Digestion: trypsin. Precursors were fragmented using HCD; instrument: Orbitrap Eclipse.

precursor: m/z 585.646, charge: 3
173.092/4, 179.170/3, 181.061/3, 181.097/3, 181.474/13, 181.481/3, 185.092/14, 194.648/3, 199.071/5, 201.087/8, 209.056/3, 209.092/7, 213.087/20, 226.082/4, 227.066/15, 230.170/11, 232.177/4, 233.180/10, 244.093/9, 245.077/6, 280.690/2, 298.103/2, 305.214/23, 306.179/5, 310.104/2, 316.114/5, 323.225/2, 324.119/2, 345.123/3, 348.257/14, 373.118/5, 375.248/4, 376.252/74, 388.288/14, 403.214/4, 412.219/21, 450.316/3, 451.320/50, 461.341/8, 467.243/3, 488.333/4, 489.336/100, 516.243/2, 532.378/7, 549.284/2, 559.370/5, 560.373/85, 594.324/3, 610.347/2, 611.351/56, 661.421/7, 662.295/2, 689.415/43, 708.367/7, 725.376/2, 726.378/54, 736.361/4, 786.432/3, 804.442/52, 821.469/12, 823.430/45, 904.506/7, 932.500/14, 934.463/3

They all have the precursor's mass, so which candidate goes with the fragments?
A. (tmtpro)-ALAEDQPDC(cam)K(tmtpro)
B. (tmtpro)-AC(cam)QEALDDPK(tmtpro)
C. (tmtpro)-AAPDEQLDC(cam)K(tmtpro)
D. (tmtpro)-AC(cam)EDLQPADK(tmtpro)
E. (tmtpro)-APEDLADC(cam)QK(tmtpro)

A, sequence (tmtpro)-ALAEDQPDC(cam)K(tmtpro). Matching the b and y ions to the spectrum gives 12 for A, 2 for B, 5 for C, 2 for D and 2 for E.

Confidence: confident, 99%
Ions assigned: {"173.092": "internal AE-CO", "185.092": "internal PD-CO", "201.087": "internal AE", "213.087": "internal PD", "227.066": "internal ED-H2O", "244.093": "internal DQ", "245.077": "internal ED", "298.103": "internal AED-H2O", "305.214": "cleaved tag", "306.179": "y(2)++", "316.114": "internal AED", "348.257": "a(1)+", "373.118": "internal PDC(cam)", "376.252": "b(1)+", "403.214": "y(4)-H2O++", "412.219": "y(4)++", "451.320": "y(1)+", "461.341": "a(2)+", "467.243": "y(5)-H2O++", "489.336": "b(2)+", "532.378": "a(3)+", "560.373": "b(3)+", "594.324": "y(2)-NH3+", "611.351": "y(2)+", "661.421": "a(4)+", "689.415": "b(4)+", "708.367": "y(3)-H2O+", "726.378": "y(3)+", "786.432": "b(5)-H2O+", "804.442": "b(5)+", "823.430": "y(4)+", "904.506": "a(6)+", "932.500": "b(6)+", "934.463": "y(5)-NH3+"}